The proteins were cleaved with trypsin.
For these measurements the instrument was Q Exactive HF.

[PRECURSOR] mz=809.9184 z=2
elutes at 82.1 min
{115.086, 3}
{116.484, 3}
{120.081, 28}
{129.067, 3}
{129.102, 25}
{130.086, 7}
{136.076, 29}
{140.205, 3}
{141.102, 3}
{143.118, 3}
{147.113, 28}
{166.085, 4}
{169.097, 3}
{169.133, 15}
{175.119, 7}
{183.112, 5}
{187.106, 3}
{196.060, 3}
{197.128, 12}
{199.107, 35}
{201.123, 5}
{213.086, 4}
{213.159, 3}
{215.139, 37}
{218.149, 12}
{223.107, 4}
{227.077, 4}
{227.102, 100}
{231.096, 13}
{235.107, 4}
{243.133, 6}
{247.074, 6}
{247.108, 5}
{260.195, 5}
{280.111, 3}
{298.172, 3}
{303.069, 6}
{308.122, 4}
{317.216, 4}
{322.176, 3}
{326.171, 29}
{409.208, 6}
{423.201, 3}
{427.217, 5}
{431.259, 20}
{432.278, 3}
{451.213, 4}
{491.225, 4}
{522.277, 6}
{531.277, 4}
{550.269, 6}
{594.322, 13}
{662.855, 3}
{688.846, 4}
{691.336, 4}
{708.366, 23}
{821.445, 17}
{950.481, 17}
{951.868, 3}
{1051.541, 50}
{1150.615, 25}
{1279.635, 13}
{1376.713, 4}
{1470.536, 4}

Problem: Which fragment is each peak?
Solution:
m/z 147.113: y1+ +K
m/z 218.149: y2+ +A
m/z 317.216: y3+ +V
m/z 431.259: y5+ +GG
m/z 594.322: y6+ +Y
m/z 708.366: y7+ +N
m/z 821.445: y8+ +I
m/z 950.481: y9+ +E
m/z 1051.541: y10+ +T
m/z 1150.615: y11+ +V
m/z 1279.635: y12+ +E
m/z 1376.713: y13+ +P
m/z 688.846: y13++
m/z 243.133: b2+ +EL
m/z 129.102: y1-H2O+
m/z 130.086: y1-NH3+
m/z 201.123: y2-NH3+
m/z 691.336: y7-NH3+
m/z 322.176: b3-H2O+
m/z 451.213: b4-H2O+
m/z 215.139: a2+
m/z 199.107: internal-PE-CO
m/z 213.086: internal-TE-H2O
m/z 227.102: internal-PE
m/z 231.096: internal-TE
m/z 326.171: internal-PEV
m/z 427.217: internal-PEVT
m/z 136.076: Y immonium

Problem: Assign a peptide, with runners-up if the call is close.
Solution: ELPEVTEINYGGVAK (confidence 99%)

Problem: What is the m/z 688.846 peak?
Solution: That peak, m/z 688.846, is y13++: the last 13 residues (PEVTEINYGGVAK), charge 2+.

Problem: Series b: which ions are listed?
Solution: b2.

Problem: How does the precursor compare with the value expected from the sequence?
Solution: The calculated value is m/z 809.9198, and the resulting error is -1.7 ppm.

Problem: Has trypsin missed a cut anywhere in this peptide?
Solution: Missed sites: 0.